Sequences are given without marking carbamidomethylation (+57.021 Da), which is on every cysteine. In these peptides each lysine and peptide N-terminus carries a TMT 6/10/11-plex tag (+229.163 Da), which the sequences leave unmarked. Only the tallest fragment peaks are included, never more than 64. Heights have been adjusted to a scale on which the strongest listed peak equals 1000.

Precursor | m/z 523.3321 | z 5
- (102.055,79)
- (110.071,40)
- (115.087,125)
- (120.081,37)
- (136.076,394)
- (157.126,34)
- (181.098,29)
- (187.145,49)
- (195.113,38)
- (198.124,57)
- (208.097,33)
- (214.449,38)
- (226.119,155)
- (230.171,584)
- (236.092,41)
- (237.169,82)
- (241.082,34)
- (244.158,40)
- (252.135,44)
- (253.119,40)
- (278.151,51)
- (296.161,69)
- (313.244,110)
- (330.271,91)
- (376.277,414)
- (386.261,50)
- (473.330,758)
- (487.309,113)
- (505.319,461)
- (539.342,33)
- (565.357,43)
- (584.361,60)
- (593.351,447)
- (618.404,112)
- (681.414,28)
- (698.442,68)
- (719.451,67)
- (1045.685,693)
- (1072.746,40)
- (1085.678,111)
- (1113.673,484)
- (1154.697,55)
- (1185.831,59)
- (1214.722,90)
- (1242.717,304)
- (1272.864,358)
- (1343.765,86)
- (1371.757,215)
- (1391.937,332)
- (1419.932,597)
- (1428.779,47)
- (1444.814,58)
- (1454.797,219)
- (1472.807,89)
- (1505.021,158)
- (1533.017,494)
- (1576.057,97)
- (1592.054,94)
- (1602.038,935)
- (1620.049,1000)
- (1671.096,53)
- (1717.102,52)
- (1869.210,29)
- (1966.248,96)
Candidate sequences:
  KKQLSFISPPTPQPK, 99%
Formula: C111[13C]16H210N24[15N]4O29
Precursor error: +0.2 ppm
Intensity explained: 55%
Cleavages seen: 10 of 14
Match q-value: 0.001
Species: Homo sapiens
Neutral mass: 2611.624 Da
Labelled peaks: 1620.049 is b8, 1602.038 is b8-H2O, 473.330 is y2, 1419.932 is b6, 230.171 is tag ion, 1533.017 is b7, 376.277 is y1, 1272.864 is b5, 1391.937 is a6, 1505.021 is a7, 226.119 is PQ internal, 1592.054 is a8, 237.169 is y2^2+, 296.161 is PPT internal, 698.442 is y4, 584.361 is y3-NH3, 1185.831 is b4, 198.124 is PQ-CO internal, 1717.102 is b9, 278.151 is PPT-H2O internal, 1072.746 is b3, 195.113 is PP internal, 120.081 is F immonium, 681.414 is y4-NH3

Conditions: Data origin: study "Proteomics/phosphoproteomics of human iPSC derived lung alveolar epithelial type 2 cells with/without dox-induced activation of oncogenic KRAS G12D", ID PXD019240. Organism(s): Homo sapiens. Tryptic digestion, TMT 10-plex labelling of eight samples, pooling, basic reversed-phase HPLC into 12 fractions; each fraction analysed directly for proteome and after phosphopeptide enrichment; HCD on Q Exactive HF-X; MaxQuant/Andromeda peak lists. The sample: strain: iPSC line with NKX2-1 GFP and SFTPC tdTomato reporters; material: iPSC-derived alveolar epithelial type 2 cells; genotype: doxycycline-inducible KRAS G12D in AAVS1; extract: whole proteome; tmt mix: doxycycline vs vehicle. The protein sample was treated with trypsin for digestion. Data were collected on Q Exactive HF-X. The peak lists were processed by MaxQuant, which moves fragments of known charge to their 1+ m/z.